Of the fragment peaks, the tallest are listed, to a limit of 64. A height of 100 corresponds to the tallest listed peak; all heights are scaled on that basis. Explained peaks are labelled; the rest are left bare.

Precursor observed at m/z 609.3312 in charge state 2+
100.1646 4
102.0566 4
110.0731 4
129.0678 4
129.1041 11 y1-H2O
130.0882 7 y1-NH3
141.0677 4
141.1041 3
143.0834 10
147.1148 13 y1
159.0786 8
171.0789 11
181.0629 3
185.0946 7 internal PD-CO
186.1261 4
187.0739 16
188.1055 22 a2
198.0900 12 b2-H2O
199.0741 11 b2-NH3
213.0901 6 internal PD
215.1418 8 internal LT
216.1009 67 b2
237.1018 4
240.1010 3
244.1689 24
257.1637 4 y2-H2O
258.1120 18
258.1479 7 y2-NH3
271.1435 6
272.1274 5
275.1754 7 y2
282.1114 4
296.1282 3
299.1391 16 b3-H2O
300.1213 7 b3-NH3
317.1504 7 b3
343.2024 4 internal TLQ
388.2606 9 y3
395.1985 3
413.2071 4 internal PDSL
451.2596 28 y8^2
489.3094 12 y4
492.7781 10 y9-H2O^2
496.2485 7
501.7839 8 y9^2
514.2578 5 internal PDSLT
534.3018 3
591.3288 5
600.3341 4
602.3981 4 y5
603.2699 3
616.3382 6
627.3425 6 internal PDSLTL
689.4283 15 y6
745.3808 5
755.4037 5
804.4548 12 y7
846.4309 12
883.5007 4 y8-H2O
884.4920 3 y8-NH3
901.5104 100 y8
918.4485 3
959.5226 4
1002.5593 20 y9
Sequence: NTTPDSLTLQK
Confidence: secure
Modifications: none | Calculated monoisotopic mass: 1216.6299 Da | Error: +14.7 ppm | Matched intensity: 69% | Cleavages seen: 9 of 10 | Measured neutral mass: 1216.648 Da | Order not fixed by the main ion series: N1-T2

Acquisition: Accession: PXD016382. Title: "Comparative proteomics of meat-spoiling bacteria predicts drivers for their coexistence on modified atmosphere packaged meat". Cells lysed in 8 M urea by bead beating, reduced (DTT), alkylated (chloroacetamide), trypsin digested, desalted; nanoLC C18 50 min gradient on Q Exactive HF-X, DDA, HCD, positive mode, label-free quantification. Peptides were produced with trypsin as the protease. Tandem mass spectra were obtained on Q Exactive HF-X by means of HCD fragmentation.